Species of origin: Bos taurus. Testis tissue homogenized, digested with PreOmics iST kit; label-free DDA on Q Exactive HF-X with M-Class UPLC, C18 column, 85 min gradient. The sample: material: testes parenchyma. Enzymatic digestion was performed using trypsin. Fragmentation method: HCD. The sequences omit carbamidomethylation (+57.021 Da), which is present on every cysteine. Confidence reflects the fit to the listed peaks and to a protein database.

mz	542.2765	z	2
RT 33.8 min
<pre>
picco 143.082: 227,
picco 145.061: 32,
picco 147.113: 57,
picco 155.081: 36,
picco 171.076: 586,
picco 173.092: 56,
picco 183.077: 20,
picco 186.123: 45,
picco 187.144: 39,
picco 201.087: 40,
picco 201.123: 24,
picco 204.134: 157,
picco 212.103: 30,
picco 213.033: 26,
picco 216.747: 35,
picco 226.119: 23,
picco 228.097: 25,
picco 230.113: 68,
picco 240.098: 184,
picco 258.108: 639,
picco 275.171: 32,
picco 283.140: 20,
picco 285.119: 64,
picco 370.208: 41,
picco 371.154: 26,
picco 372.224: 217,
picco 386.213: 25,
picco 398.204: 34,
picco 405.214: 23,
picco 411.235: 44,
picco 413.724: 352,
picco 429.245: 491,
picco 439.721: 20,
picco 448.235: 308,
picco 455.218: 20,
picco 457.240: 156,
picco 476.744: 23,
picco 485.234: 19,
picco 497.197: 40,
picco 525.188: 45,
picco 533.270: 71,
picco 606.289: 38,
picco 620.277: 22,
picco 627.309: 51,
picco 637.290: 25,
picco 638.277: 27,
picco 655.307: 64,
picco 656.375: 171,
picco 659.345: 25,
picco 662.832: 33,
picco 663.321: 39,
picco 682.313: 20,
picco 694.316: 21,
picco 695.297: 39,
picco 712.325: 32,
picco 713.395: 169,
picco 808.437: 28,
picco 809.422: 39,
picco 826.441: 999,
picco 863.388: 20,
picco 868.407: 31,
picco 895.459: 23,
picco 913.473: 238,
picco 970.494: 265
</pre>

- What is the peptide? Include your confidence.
  QPNVESGPAGK
Posterior probability: 0.99
Next best: none

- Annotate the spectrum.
  429.25 → y5
372.22 → y4
204.13 → y2
533.27 → precursor-18^2+
655.31 → b6
147.11 → y1
627.31 → y7-18
186.12 → y2-18
695.30 → b7-17
275.17 → y3
712.33 → b7
638.28 → b6-17
637.29 → b6-18
226.12 → b2
694.32 → b7-18
863.39 → b9-17